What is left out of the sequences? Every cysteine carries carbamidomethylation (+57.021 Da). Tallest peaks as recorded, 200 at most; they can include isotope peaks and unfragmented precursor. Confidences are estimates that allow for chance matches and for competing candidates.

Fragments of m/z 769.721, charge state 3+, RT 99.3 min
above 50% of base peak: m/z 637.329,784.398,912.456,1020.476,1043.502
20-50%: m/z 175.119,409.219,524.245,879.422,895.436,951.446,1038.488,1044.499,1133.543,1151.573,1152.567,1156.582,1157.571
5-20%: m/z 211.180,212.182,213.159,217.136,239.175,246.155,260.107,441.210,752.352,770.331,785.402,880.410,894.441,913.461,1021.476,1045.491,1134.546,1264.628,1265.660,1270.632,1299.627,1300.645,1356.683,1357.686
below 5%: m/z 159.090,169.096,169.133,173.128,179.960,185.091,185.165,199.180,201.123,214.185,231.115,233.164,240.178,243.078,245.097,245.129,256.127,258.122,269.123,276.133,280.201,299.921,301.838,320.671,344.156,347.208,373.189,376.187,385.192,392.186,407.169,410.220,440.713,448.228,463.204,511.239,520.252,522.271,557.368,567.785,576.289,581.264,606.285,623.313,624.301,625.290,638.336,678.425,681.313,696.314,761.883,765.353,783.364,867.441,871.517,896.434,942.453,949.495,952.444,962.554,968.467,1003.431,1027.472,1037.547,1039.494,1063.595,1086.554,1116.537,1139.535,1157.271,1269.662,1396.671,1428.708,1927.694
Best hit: APSPSPSQQASLLMQFIDYAR
Match probability: 99%
Elemental formula: C102H159N27O32S | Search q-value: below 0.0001 | Residues whose order the peaks leave open: A1-P2, P4-S7
Identified fragments:
b2: 169.10
internal-SL-CO: 173.13
y1: 175.12
internal-PS: 185.09
internal-SL: 201.12
internal-LM-CO: 217.14
internal-LM: 245.13
y2: 246.16
b3: 256.13
internal-MQ: 260.11
internal-QF: 276.13
internal-SQQ: 344.16
internal-LMQ: 373.19
internal-FID: 376.19
y3-NH3: 392.19
y3: 409.22
y3 M+1: 410.22
internal-PSQQ: 441.21
y4: 524.25
b7-H2O: 606.29
b7: 624.30
internal-PSPSQQ: 625.29
y5: 637.33
y5 M+1: 638.34
b8: 752.35
y6: 784.40
y6 M+1: 785.40
b9: 880.41
y7-H2O: 894.44
y7-NH3: 895.44
y7-NH3 M+1: 896.43
y7: 912.46
y7 M+1: 913.46
b10: 951.45
b10 M+1: 952.44
b11-H2O: 1020.48
b11-H2O M+1: 1021.48
b11: 1038.49
b11 M+1: 1039.49
y8: 1043.50
y8 M+1: 1044.50
b12-H2O: 1133.54
b12-H2O M+1: 1134.55
y9-NH3: 1139.54
b12: 1151.57
b12 M+1: 1152.57
y9: 1156.58
b13: 1264.63
y10: 1269.66
y11: 1356.68
y11 M+1: 1357.69

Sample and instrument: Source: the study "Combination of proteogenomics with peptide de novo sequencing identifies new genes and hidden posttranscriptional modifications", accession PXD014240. Organism: Sordaria macrospora. Protein cleavage by trypsin.